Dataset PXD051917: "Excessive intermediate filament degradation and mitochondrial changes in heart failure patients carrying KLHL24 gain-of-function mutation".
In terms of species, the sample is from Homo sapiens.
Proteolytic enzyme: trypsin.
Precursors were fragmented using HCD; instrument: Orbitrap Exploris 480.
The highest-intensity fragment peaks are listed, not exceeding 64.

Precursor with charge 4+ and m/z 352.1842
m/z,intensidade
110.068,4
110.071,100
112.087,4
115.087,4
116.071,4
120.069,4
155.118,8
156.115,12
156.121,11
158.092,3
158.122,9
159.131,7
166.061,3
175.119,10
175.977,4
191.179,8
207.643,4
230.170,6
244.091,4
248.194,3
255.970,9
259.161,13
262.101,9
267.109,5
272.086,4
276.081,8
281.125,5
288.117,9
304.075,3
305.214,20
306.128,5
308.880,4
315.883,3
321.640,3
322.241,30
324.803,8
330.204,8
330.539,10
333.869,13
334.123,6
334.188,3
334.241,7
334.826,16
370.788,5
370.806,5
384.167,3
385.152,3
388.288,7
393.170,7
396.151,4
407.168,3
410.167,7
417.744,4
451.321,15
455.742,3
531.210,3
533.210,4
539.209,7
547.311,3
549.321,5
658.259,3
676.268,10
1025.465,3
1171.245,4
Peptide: [Acetyl]-THEEHHAAK[TMTpro] [high]
Formula: C54[13C]7H93N17[15N]2O19
Mass error: +0.4 ppm
Bond coverage: 6 of 8
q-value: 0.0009
Neutral mass: 1404.708 Da
Peak identities: 451.321 = y1, 281.125 = b2, 410.167 = b3, 539.209 = b4, 676.268 = b5, 407.168 = b6++, 658.259 = b5-H2O, 116.071 = a1, 396.151 = internal HEE, 533.210 = internal HEEH, 110.071 = imm H, 305.214 = cleaved tag